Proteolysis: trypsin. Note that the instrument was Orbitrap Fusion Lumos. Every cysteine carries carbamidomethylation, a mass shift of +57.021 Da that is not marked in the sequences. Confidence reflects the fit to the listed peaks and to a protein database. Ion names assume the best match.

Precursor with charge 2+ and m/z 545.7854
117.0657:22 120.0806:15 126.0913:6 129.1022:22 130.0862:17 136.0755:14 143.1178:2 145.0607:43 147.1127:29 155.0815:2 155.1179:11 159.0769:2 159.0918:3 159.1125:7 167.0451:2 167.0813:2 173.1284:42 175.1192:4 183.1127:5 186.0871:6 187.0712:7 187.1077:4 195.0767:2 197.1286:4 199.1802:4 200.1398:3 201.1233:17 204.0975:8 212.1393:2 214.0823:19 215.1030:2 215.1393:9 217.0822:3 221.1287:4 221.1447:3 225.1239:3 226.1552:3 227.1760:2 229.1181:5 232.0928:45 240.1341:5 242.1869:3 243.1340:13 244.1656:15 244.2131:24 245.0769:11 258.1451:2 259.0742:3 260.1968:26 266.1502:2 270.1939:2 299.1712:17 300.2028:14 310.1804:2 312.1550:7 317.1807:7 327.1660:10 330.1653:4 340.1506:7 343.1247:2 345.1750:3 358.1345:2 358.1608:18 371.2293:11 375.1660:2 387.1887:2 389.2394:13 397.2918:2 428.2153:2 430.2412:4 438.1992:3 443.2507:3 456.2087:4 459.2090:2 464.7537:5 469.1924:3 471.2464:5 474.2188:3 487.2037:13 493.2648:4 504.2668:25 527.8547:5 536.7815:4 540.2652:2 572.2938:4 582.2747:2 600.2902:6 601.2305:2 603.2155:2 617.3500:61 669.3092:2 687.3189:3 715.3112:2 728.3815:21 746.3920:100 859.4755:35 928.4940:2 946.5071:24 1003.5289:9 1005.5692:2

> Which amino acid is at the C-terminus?
K = lysine.

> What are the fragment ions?
147.1127: y1; 260.1968: y2; 389.2394: y3; 504.2668: y4; 617.3500: y5; 746.3920: y6; 859.4755: y7; 430.2412: y7++; 946.5071: y8; 1003.5289: y9; 145.0607: b2; 232.0928: b3; 345.1750: b4; 474.2188: b5; 129.1022: y1-H2O; 130.0862: y1-NH3; 242.1869: y2-H2O; 371.2293: y3-H2O; 728.3815: y6-H2O; 928.4940: y8-H2O; 464.7537: y8-H2O++; 493.2648: y9-H2O++; 214.0823: b3-H2O; 327.1660: b4-H2O; 456.2087: b5-H2O; 117.0657: a2; 204.0975: a3; 317.1807: a4; 536.7815: parent-H2O++; 173.1284: int SL-CO; 183.1127: int SL-H2O; 201.1233: int SL; 215.1393: int LE-CO; 217.0822: int DE-CO; 225.1239: int LE-H2O; 229.1181: int LD; 240.1341: int GSL-H2O; 243.1340: int LE; 245.0769: int DE; 258.1451: int GSL; 312.1550: int SLE-H2O; 330.1653: int SLE; 340.1506: int ELD-H2O; 358.1608: int ELD; 387.1887: int GSLE; 443.2507: int SLEL; 471.2464: int LELD; 487.2037: int ELDE

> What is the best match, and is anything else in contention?
SGSLELDELK 0.99

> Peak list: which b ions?
b2, b3, b4 and b5.

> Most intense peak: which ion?
The ion y6 accounts for m/z 746.3920: the last 6 residues (ELDELK), charge 1+.

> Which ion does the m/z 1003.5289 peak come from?
m/z 1003.5289 is y9: the last 9 residues (GSLELDELK), charge 1+.

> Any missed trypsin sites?
No missed sites.